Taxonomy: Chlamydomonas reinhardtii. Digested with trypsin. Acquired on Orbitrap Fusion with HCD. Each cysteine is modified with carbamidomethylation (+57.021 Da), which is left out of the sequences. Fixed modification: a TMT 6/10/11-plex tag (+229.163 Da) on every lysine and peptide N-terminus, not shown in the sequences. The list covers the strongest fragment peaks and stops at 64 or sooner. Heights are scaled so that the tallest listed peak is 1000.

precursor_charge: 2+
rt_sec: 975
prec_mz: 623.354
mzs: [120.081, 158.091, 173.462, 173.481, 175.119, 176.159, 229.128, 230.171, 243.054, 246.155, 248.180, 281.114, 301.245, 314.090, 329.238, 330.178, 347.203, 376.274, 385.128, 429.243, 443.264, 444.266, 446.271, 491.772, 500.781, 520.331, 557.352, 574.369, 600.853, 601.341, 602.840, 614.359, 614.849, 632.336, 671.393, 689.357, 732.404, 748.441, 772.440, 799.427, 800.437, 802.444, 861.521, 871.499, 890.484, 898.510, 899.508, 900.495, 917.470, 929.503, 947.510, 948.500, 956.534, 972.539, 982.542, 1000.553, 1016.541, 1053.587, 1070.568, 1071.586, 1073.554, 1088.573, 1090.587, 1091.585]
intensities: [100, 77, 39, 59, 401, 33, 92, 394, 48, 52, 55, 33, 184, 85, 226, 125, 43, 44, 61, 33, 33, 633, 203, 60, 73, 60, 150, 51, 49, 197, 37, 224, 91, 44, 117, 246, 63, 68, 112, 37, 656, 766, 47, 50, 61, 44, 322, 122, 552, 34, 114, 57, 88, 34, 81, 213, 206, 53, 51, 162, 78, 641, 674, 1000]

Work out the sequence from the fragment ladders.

Taking the precursor at m/z 623.354 with its charge of 2+, we get a neutral mass of 1244.693 Da.

For the y series, read from the C-terminus and start from water plus a proton (19.018):
y1 175.119: +156.101 = R
y2 246.155: +71.036 = A
y3 347.203: +101.048 = T
y4 446.271: +99.068 = V
y 632.336: +186.065 = tentatively W, or A + D, or E + G, order unknown
y 689.357: +57.021 = G
y 802.444: +113.087 = L/I
y 917.470: +115.026 = D
Step from the last y ion to MH+: 328.23 = V with the terminal +229.16

b ladder, starting at 1.007 for a proton, read from the N-terminus:
b1 329.238: +328.231 = V with the terminal +229.16
b2 444.266: +115.028 = D
b3 557.352: +113.086 = L/I
b 671.393: +114.041 = tentatively N, or G + G
b 800.437: +129.044 = E
b 899.508: +99.071 = V
b 1000.553: +101.045 = T
b 1071.586: +71.033 = A
From the last b ion up to MH+ less water: 156.10 = R

b 671.393 plus y 632.336 differs from the neutral mass plus two protons by 57.02 = G

Matched to VDIGGEVTAR, 1244.693 Da calc. The ladders do not distinguish L from I.

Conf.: 0.99
Peaks accounted for:
158.091  y1-NH3
175.119  y1
229.128  y2-NH3
230.171  tag ion
246.155  y2
301.245  a1
329.238  b1
330.178  y3-NH3
347.203  y3
429.243  y4-NH3
444.266  b2
446.271  y4
557.352  b3
632.336  y6
671.393  b5
689.357  y7
772.440  a6
800.437  b6
802.444  y8
899.508  b7
917.470  y9
982.542  b8-H2O
1000.553  b8
1053.587  b9-H2O
1071.586  b9